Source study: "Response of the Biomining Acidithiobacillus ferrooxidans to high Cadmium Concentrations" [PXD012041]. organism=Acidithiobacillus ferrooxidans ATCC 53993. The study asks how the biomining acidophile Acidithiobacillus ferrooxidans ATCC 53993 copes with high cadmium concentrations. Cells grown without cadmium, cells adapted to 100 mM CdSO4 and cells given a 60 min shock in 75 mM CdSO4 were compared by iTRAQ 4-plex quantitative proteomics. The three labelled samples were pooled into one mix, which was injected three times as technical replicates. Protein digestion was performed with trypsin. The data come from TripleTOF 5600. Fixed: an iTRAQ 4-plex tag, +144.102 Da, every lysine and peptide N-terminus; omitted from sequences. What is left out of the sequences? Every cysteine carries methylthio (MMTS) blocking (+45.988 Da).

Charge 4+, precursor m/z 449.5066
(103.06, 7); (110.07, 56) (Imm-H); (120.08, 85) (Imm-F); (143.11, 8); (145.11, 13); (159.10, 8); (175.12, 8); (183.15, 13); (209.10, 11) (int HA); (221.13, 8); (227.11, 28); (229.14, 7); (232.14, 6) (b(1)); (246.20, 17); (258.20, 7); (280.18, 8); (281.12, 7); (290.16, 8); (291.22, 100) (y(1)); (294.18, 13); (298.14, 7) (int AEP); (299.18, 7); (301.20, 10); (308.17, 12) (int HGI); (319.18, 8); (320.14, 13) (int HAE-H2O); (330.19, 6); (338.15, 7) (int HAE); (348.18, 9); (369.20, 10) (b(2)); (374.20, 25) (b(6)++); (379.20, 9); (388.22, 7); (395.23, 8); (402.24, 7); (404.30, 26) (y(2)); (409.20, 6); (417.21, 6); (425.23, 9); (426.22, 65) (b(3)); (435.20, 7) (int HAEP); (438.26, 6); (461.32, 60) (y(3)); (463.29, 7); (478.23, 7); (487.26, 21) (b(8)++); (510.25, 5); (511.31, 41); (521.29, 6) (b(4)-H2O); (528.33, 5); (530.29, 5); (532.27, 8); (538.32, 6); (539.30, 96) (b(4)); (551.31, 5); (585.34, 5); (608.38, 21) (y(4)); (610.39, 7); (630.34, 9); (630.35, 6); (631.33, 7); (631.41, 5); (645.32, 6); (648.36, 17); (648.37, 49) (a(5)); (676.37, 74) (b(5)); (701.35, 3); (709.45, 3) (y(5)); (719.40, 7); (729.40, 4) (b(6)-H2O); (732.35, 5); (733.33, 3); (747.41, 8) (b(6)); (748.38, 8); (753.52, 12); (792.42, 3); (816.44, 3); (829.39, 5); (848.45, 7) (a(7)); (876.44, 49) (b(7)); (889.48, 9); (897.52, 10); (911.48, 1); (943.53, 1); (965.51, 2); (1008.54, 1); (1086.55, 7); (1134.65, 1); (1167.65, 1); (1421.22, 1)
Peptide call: SHGIHAEPITFGLK
Confidence: 0.99
Modified residues: only the fixed ones | Elemental formula: C77[13C]6H131N21[15N]2O21 | Calculated mass: 1794.0032 Da | Explained intensity: 63% | Backbone bonds with an ion: 13 of 13 | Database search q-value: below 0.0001 | Neutral mass: 1793.997 Da